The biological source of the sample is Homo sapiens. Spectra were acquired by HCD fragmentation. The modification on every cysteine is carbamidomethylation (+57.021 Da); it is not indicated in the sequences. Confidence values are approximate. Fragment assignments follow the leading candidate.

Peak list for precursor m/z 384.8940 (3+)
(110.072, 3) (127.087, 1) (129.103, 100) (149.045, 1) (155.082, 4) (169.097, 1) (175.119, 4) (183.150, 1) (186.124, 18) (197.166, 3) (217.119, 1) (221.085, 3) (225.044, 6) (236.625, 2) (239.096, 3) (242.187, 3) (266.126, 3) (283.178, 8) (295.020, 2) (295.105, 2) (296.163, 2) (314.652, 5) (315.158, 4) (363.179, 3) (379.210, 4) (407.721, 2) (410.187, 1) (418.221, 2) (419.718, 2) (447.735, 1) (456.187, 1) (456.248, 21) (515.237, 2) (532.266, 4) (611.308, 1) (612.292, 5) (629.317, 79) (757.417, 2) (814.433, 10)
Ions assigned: y1+ at 175.119, y3+ at 418.221, y4+ at 532.266, y5+ at 629.317, y6+ at 757.417, y6++ at 379.210, y7+ at 814.433, y7++ at 407.721, y8++ at 456.248, b2+ at 242.187, y4-NH3+ at 515.237, y5-NH3+ at 612.292, y8-NH3++ at 447.735, int. PG-CO at 127.087, int. PG at 155.082, int. GK at 186.124, int. KPG at 283.178
Interpretation: LKPGKPNGWR
Confidence: 0.98
Other candidates: none found
Mods: none
Formula: C53H85N17O12
Explained intensity: 53%
Source protein: ADP-ribosylhydrolase ARH1 (ADPRH, P54922)
Observed mass: 1151.660 Da